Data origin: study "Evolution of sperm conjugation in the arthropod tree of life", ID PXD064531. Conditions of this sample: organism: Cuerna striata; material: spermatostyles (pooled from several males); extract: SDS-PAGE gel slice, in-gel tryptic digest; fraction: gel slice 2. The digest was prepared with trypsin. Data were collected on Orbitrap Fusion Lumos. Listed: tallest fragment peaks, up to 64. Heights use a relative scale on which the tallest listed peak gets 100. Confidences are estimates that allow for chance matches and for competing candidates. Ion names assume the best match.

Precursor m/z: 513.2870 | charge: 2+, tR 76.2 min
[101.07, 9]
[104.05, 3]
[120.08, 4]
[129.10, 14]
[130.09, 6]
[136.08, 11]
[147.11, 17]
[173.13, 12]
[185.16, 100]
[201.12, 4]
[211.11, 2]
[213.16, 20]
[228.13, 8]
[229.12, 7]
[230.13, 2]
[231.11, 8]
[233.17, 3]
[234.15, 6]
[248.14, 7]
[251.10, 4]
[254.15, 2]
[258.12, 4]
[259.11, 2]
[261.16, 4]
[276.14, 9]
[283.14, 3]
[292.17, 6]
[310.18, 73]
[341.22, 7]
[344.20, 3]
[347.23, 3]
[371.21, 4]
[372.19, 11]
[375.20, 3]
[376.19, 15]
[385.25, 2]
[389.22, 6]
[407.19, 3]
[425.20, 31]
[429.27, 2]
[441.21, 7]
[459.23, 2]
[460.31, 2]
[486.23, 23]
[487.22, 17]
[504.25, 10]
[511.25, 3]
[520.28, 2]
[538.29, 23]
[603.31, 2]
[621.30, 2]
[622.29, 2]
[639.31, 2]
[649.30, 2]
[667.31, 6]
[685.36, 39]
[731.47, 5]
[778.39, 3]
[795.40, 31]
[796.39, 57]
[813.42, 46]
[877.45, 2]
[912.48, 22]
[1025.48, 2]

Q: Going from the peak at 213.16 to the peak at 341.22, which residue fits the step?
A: The spacing of 128.06 matches glutamine (Q), whose residue mass is 128.06.

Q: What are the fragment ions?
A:
imm(F)	120.08
y1-H2O	129.10
y1-NH3	130.09
imm(Y)	136.08
y1	147.11
a2	185.16
internal LD-CO	201.12
b2	213.16
internal VQ	228.13
internal LD	229.12
internal FL-CO	233.17
internal QF-CO	248.14
internal FL	261.16
internal QF	276.14
y2-H2O	292.17
y2	310.18
b3	341.22
internal VQF	375.20
internal FLD	376.19
internal QFL	389.22
y3-H2O	407.19
y3	425.20
internal QFLD	504.25
y4-H2O	520.28
y4	538.29
y5	685.36
y6-H2O	795.40
y6-NH3	796.39
y6	813.42
y7	912.48

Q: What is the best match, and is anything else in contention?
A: LVQFLDYK
Estimated probability: 99%

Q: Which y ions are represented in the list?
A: y1, y2, y3, y4, y5, y6 and y7.

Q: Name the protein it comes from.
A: EF-hand domain-containing family member C2 (g.39565, A0A1B6GT53, Cuerna arida), residues 371 to 378; number of other genes with the same peptide: 1.

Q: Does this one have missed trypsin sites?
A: Missed cleavages: none.